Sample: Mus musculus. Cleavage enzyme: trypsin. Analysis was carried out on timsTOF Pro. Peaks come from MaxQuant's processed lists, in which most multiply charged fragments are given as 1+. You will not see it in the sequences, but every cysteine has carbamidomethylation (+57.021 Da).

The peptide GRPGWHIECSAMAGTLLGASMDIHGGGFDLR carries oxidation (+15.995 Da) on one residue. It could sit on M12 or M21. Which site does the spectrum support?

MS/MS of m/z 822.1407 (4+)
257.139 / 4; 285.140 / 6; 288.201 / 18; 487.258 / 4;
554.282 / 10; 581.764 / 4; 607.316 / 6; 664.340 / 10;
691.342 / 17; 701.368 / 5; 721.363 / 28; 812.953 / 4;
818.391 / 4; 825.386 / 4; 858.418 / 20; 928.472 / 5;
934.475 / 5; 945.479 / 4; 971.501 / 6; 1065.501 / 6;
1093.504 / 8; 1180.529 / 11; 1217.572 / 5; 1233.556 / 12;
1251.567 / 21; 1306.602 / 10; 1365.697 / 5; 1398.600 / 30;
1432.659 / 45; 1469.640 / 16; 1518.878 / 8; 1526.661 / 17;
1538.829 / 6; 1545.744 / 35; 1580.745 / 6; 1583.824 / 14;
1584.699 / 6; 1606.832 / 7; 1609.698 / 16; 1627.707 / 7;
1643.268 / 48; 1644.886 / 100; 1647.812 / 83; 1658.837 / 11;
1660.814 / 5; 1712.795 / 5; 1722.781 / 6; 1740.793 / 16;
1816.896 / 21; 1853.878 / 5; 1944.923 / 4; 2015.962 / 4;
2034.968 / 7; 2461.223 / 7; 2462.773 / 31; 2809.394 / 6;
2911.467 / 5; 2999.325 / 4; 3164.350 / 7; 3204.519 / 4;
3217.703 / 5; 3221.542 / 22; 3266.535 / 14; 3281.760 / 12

b12 at 1398.600, y14 at 1432.659 and y15 at 1545.744 can be explained by M12 but not by M21. It is on M12, making the peptide GRPGWHIECSAM[+15.9949]AGTLLGASMDIHGGGFDLR.

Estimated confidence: secure, 99%
Matched peaks:
y2 288.201
b5 554.282
b10-H2O 2+ 581.764
y5 607.316
y6 664.340
b6 691.342
y7 721.363
y8 858.418
y9 971.501
a9 1065.501
b9 1093.504
b10 1180.529
y11 1217.572
b11-H2O 1233.556
b11 1251.567
b12 1398.600
y14 1432.659
b13 1469.640
b14 1526.661
y15 1545.744
b15-H2O 1609.698
b15 1627.707
precursor 2+ 1643.268
y16 1658.837
a16 1712.795
b16-H2O 1722.781
b16 1740.793
y18 1816.896
b17 1853.878
y20 2034.968